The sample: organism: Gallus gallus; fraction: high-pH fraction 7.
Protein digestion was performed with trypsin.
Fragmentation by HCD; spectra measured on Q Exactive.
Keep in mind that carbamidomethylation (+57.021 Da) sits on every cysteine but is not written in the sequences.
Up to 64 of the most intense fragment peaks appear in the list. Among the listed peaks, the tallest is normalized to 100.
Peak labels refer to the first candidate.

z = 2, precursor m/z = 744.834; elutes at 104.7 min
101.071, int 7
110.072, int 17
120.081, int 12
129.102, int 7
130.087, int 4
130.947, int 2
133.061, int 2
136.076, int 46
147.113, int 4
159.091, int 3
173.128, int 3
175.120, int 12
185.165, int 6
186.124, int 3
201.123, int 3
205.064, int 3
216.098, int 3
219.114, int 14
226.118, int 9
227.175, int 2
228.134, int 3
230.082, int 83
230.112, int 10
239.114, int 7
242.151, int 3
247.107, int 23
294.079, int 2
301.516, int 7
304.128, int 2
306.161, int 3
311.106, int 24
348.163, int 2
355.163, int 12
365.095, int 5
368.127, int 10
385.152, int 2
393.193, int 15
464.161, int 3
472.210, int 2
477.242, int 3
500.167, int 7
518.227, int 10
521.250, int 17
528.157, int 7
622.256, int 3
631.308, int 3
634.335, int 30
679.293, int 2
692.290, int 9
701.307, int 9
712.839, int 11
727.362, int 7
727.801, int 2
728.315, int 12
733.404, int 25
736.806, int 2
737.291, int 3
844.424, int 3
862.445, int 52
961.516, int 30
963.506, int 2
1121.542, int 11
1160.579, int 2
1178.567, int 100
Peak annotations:
175.120: y1+
306.161: y2+
393.193: y3+
521.250: y4+
634.335: y5+
733.404: y6+
862.445: y7+
961.516: y8+
1121.542: y9+
1178.567: y10+
311.106: b2+
368.127: b3+
528.157: b4+
247.107: b2-CH4SO+
304.128: b3-CH4SO+
464.161: b4-CH4SO+
500.167: a4+
712.839: p-CH4SO++
205.064: int. M[Oxidation]G
216.098: int. QS
242.151: int. LQ
365.095: int. M[Oxidation]GC
101.071: Q immonium
136.076: Y immonium
Putative peptide: YM[Oxidation]GCVEVLQSMR (confidence 0.99)
Chemical formula: C61H101N17O20S3 | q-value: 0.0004 | Neutral mass: 1487.653 Da